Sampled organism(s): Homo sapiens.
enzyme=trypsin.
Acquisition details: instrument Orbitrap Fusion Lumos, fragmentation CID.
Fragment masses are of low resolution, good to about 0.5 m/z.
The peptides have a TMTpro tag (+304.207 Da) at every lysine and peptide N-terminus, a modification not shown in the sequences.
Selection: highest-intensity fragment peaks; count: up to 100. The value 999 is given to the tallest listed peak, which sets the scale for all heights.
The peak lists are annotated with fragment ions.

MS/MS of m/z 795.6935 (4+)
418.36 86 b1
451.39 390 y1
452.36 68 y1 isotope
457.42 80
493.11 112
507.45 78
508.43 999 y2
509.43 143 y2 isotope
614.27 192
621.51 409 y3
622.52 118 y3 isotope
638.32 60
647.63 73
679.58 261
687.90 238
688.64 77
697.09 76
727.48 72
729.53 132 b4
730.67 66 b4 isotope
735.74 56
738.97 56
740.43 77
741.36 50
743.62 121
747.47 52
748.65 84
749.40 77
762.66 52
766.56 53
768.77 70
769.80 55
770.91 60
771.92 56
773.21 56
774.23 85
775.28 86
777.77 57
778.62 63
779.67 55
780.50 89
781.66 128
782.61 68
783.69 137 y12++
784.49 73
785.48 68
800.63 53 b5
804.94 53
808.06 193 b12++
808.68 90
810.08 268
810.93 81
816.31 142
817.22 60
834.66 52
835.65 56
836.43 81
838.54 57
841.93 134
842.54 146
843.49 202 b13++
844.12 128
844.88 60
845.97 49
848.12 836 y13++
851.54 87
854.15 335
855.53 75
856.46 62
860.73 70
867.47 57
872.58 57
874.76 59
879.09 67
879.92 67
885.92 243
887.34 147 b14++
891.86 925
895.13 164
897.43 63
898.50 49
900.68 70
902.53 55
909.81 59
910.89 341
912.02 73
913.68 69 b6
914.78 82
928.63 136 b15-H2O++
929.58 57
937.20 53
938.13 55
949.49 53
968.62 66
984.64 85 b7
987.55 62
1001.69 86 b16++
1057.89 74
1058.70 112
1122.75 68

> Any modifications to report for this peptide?
No.

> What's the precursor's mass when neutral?
3178.745 Da, i.e. (m/z − 1.00728) × 4.

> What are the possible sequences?
LPLTALAQNMQEASTQLEDSLLGK
Probability: 99%

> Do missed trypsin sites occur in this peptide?
Zero.

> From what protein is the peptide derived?
Rho GTPase-activating protein 17 (ARHGAP17, Q68EM7), residues 69 to 92.